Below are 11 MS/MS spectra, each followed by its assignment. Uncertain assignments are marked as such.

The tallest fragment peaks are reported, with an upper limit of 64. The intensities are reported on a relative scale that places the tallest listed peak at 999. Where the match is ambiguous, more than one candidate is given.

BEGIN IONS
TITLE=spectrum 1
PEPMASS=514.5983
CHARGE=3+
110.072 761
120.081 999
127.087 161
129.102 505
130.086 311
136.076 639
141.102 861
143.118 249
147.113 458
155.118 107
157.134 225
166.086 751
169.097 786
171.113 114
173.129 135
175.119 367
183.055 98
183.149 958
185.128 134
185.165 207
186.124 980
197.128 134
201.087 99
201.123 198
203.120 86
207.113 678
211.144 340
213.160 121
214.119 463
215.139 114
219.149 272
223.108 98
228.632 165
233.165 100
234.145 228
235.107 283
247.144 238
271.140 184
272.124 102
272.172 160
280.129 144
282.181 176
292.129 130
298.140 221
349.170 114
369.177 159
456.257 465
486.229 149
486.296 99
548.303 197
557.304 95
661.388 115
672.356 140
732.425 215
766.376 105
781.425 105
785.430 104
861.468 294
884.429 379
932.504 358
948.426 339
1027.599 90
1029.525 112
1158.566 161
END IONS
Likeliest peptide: NVGLPIAMM[+15.9949]LHSDK
Certainty: 0.55
Alternative assignments: NVGLPIAM[+15.9949]MLHSDK - 0.45
Localization is not certain.
Fragment annotation (best match):
110.072 immonium H
129.102 y1-H2O
130.086 y1-NH3
147.113 y1
166.086 y3-H2O++
186.124 a2
214.119 b2
235.107 y4-NH3++
271.140 b3
282.181 PIA internal
349.170 y3
486.229 y4
884.429 y8-CH4SO
948.426 y8
1158.566 y10

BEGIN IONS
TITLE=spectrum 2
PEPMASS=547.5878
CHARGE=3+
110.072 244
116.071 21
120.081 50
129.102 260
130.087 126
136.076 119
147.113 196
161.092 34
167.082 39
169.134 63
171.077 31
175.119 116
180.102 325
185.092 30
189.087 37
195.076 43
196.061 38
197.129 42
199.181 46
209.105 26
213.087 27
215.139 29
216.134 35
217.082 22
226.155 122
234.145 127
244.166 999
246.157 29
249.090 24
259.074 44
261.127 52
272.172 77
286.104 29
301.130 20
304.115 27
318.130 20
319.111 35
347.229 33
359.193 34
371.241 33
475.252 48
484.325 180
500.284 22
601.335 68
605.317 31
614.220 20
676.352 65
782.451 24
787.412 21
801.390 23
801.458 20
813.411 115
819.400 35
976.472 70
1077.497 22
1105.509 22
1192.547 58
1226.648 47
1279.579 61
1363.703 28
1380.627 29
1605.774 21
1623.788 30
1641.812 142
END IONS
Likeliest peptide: LM[+15.9949]TSSEYHAEELSK
Certainty: 0.99
Fragment annotation:
110.072 immonium H
129.102 y1-H2O
130.087 y1-NH3
136.076 immonium Y
147.113 y1
197.129 b2-CH4SO
216.134 y2-H2O
234.145 y2
261.127 b2
286.104 SSE-H2O internal
304.115 SSE internal
347.229 y3
605.317 y5
676.352 y6
813.411 y7
976.472 y8
1105.509 y9
1192.547 y10
1279.579 y11
1380.627 y12

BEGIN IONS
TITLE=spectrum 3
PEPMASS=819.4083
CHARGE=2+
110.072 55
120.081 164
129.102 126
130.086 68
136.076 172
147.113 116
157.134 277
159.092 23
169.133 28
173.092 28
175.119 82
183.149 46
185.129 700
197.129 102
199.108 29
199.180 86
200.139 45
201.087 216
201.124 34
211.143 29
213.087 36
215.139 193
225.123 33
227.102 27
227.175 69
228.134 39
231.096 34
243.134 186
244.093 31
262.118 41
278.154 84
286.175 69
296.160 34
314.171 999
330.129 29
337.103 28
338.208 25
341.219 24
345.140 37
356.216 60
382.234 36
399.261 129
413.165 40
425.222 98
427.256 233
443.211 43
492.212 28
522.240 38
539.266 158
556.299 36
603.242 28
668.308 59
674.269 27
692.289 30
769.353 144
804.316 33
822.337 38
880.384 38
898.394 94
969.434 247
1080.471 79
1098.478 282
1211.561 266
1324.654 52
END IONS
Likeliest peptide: IAEIIEAETENFMK
Certainty: 0.99
Fragment annotation:
120.081 immonium F
129.102 y1-H2O
130.086 y1-NH3
147.113 y1
157.134 a2
173.092 AE-CO internal
185.129 b2
199.180 II-CO internal
201.087 AE internal
213.087 ET-H2O internal
215.139 EI-CO internal
225.123 EI-H2O internal
227.175 II internal
231.096 ET internal
243.134 EI internal
244.093 EN internal
262.118 NF internal
278.154 y2
286.175 a3
296.160 b3-H2O
314.171 b3
330.129 EAE internal
338.208 EII-H2O internal
345.140 TEN internal
356.216 EII internal
399.261 a4
425.222 y3
427.256 b4
443.211 IEAE internal
492.212 TENF internal
522.240 y4-NH3
539.266 y4
668.308 y5
769.353 y6
880.384 y7-H2O
898.394 y7
969.434 y8
1080.471 y9-H2O
1098.478 y9
1211.561 y10
1324.654 y11

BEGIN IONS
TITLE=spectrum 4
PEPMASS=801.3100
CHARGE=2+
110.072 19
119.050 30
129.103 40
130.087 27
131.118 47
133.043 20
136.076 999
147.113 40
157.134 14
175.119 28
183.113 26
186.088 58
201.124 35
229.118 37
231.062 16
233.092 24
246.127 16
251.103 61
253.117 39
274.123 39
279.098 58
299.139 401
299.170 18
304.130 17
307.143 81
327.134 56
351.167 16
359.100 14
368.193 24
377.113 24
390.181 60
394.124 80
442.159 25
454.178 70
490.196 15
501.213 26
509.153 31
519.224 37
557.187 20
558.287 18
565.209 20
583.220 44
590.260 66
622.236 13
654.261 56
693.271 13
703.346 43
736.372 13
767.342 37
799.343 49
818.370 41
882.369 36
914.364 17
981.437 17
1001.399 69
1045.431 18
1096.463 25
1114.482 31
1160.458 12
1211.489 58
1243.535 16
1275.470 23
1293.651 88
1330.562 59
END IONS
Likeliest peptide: YYDDYDLAEM[+15.9949]C[+57.0215]K
Certainty: 0.99
Fragment annotation:
129.103 y1-H2O
130.087 y1-NH3
133.043 immonium C(cam)
136.076 immonium Y
147.113 y1
201.124 DL-CO internal
229.118 DL internal
231.062 DD internal
251.103 YD-CO internal
279.098 YD internal
299.139 a2
307.143 y2
327.134 b2
390.181 y3-CH4SO
394.124 YDD internal
442.159 b3
454.178 y3
509.153 DDYD internal
519.224 y4-CH4SO
557.187 b4
565.209 y4-H2O
583.220 y4
590.260 y5-CH4SO
654.261 y5
703.346 y6-CH4SO
767.342 y6
818.370 y7-CH4SO
882.369 y7
981.437 y8-CH4SO
1045.431 y8
1096.463 y9-CH4SO
1160.458 y9
1211.489 y10-CH4SO

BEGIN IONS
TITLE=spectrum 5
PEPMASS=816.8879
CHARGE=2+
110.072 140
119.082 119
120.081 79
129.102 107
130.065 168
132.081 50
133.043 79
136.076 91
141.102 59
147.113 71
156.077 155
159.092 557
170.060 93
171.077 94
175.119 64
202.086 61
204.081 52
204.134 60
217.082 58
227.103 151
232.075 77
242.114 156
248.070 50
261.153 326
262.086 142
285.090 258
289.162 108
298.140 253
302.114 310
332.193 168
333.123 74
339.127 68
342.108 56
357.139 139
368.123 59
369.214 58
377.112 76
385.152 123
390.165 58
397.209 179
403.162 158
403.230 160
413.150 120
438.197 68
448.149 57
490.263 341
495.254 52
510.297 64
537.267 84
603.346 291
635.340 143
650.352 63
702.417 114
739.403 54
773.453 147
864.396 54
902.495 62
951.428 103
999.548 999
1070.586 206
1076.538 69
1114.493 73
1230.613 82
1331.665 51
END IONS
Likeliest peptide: WDTC[+57.0215]APEAVLSAAGGK
Certainty: 0.99
Fragment annotation:
129.102 y1-H2O
133.043 immonium C(cam)
147.113 y1
159.092 immonium W
204.081 C[+57.0215]A-CO internal
204.134 y2
217.082 DT internal
227.103 PE internal
232.075 C[+57.0215]A internal
261.153 y3
262.086 TC[+57.0215] internal
298.140 APE internal
302.114 b2
332.193 y4
333.123 TC[+57.0215]A internal
377.112 DTC[+57.0215] internal
385.152 b3-H2O
397.209 PEAV internal
403.162 b3
403.230 y5
448.149 DTC[+57.0215]A internal
490.263 y6
603.346 y7
702.417 y8
773.453 y9
902.495 y10
999.548 y11
1070.586 y12
1230.613 y13
1331.665 y14

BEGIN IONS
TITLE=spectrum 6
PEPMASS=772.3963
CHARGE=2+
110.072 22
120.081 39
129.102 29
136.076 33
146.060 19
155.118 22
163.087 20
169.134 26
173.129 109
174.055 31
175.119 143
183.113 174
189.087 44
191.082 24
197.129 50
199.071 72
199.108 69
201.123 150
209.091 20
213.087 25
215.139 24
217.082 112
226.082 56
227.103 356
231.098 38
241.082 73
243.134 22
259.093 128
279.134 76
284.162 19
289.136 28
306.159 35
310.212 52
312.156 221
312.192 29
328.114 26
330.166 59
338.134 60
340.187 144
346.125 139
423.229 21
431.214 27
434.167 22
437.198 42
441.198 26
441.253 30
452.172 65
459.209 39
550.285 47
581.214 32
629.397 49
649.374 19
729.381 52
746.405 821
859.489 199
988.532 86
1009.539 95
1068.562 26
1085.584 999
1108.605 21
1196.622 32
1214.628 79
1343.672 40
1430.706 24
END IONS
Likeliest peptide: LSEEPEIPVLMMR
Certainty: 0.99
Fragment annotation:
169.134 PV-CO internal
173.129 a2
175.119 y1
183.113 b2-H2O
189.087 SE-CO internal
197.129 PV internal
199.071 SE-H2O internal
199.108 EP-CO internal
201.123 b2
209.091 EP-H2O internal
215.139 EI-CO internal
217.082 SE internal
227.103 EP internal
231.098 EE-CO internal
241.082 EE-H2O internal
243.134 EI internal
259.093 EE internal
289.136 y2-NH3
306.159 y2
310.212 IPV internal
312.156 b3-H2O
328.114 SEE-H2O internal
330.166 b3
340.187 PEI internal
346.125 SEE internal
431.214 a4
437.198 y3
441.198 b4-H2O
441.253 PVLM internal
459.209 b4
550.285 y4
729.381 y6-NH3
746.405 y6
859.489 y7
988.532 y8
1068.562 y9-NH3
1085.584 y9
1196.622 y10-H2O
1214.628 y10
1343.672 y11
1430.706 y12

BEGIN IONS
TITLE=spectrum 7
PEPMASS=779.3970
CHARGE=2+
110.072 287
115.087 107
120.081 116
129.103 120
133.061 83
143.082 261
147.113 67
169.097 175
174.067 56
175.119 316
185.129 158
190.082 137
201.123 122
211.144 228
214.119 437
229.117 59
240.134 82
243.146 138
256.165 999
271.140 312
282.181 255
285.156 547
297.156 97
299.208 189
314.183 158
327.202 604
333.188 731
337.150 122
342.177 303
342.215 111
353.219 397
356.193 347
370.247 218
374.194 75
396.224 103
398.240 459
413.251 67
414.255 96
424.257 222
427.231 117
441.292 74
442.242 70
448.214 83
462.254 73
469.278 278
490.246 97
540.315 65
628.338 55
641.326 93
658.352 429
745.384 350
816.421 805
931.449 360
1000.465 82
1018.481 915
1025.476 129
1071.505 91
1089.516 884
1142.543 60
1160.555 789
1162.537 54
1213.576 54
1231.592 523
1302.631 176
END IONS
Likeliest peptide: AALAAAASDASPLDSAR
Certainty: 0.99
Fragment annotation:
115.087 a2
143.082 b2
175.119 y1
185.129 AL internal
201.123 LD-CO internal
211.144 PL internal
214.119 AAA internal
229.117 LD internal
256.165 b3
285.156 AAAA internal
299.208 a4
327.202 b4
333.188 y3
370.247 a5
398.240 b5
448.214 y4
469.278 b6
540.315 b7
641.326 y6-NH3
658.352 y6
745.384 y7
816.421 y8
931.449 y9
1000.465 y10-H2O
1018.481 y10
1071.505 y11-H2O
1089.516 y11
1142.543 y12-H2O
1160.555 y12
1213.576 y13-H2O
1231.592 y13
1302.631 y14

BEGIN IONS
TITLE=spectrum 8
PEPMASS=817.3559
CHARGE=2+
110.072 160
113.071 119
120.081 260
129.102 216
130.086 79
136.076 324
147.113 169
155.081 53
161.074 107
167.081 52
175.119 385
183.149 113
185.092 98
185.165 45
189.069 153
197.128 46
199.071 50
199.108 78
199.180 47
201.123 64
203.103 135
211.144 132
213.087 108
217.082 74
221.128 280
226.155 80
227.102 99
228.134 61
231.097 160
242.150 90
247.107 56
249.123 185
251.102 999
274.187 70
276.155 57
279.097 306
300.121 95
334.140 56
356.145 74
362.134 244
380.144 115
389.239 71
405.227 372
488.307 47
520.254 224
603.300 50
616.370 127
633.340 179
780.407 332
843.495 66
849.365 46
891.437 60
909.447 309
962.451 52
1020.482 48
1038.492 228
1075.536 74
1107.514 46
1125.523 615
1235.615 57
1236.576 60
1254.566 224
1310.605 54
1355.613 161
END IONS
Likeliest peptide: DYTESEEFIDMVR
Certainty: 0.99
Fragment annotation:
120.081 immonium F
136.076 immonium Y
175.119 y1
199.071 ES-H2O internal
203.103 TE-CO internal
213.087 TE-H2O internal
217.082 ES internal
231.097 TE internal
251.102 a2
274.187 y2
279.097 b2
362.134 b3-H2O
380.144 b3
405.227 y3
520.254 y4
633.340 y5
780.407 y6
891.437 y7-H2O
909.447 y7
1020.482 y8-H2O
1038.492 y8
1107.514 y9-H2O
1125.523 y9
1254.566 y10
1355.613 y11

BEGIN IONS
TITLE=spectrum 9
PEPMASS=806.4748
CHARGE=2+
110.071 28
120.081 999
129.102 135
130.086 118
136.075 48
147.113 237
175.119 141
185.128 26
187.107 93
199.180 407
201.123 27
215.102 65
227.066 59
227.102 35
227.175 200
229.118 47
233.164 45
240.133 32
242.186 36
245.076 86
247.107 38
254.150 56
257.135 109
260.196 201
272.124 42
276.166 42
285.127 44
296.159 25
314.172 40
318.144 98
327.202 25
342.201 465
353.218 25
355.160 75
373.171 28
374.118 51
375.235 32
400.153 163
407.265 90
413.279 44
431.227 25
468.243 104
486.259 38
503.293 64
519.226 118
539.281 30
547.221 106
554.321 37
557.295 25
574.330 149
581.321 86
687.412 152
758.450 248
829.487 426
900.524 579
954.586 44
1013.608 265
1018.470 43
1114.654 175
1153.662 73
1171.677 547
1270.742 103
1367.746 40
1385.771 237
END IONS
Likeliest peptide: LIDVGTLAAALAQVTR
Certainty: 0.99
Fragment annotation:
175.119 y1
185.128 LA internal
187.107 DV-CO internal
199.180 a2
201.123 VT internal
215.102 DV internal
227.175 b2
229.118 ID internal
272.124 DVG internal
276.166 y2
327.202 LAAA internal
342.201 b3
373.171 DVGT internal
375.235 y3
503.293 y4
574.330 y5
687.412 y6
758.450 y7
829.487 y8
900.524 y9
1013.608 y10
1114.654 y11
1153.662 y12-H2O
1171.677 y12
1270.742 y13
1385.771 y14

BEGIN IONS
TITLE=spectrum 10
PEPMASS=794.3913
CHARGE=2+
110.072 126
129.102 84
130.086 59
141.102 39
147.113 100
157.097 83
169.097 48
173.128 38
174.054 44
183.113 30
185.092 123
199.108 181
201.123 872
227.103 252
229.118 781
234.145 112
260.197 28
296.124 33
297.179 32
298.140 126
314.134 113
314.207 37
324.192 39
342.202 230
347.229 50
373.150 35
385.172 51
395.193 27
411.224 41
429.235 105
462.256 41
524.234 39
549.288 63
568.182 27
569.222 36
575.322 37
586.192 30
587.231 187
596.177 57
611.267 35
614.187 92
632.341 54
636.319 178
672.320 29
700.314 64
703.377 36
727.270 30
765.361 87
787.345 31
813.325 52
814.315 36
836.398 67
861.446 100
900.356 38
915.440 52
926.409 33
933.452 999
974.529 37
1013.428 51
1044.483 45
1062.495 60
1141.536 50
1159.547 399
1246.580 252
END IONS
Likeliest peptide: DLISPEPAESSDISK
Certainty: 0.99
Fragment annotation:
129.102 y1-H2O
130.086 y1-NH3
141.102 PA-CO internal
147.113 y1
157.097 SP-CO internal
169.097 PA internal
185.092 SP internal
199.108 PE-CO internal
201.123 a2
227.103 PE internal
229.118 b2
234.145 y2
296.124 SPE-H2O internal
298.140 EPA internal
314.134 SPE internal
314.207 a3
324.192 b3-H2O
342.202 b3
347.229 y3
385.172 PAES internal
395.193 PEPA internal
411.224 b4-H2O
429.235 b4
462.256 y4
524.234 PEPAE internal
549.288 y5
587.231 PAESSD internal
611.267 PEPAES internal
636.319 y6
765.361 y7
836.398 y8
915.440 y9-H2O
933.452 y9
1044.483 y10-H2O
1062.495 y10
1141.536 y11-H2O
1159.547 y11
1246.580 y12

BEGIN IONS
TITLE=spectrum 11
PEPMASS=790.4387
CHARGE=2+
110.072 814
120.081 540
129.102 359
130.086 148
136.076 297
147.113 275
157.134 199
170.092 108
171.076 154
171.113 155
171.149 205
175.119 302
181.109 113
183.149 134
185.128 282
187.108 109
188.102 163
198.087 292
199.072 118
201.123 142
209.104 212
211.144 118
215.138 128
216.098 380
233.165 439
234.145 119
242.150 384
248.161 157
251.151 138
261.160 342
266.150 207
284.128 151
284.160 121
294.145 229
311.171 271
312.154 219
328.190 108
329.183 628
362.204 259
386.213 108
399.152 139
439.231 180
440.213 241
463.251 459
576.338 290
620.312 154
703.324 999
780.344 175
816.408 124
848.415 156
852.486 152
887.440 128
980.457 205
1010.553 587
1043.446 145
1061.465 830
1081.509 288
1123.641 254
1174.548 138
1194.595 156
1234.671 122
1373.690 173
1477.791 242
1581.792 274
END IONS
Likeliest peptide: QSLQLGTLYLTNTK
Certainty: 0.99
Fragment annotation:
129.102 y1-H2O
130.086 y1-NH3
136.076 immonium Y
147.113 y1
188.102 a2
198.087 b2-H2O
199.072 b2-NH3
216.098 b2
248.161 y2
311.171 b3-H2O
312.154 b3-NH3
329.183 b3
362.204 y3
439.231 b4-H2O
440.213 b4-NH3
463.251 y4
576.338 y5
852.486 y7
1010.553 y9
1123.641 y10
1234.671 y11-NH3

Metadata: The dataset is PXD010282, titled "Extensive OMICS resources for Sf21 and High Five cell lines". Species in the dataset: Spodoptera frugiperda and Trichoplusia ni. Cleavage enzyme: trypsin. Fragment peaks have been charge-reduced to 1+ wherever their charge could be determined.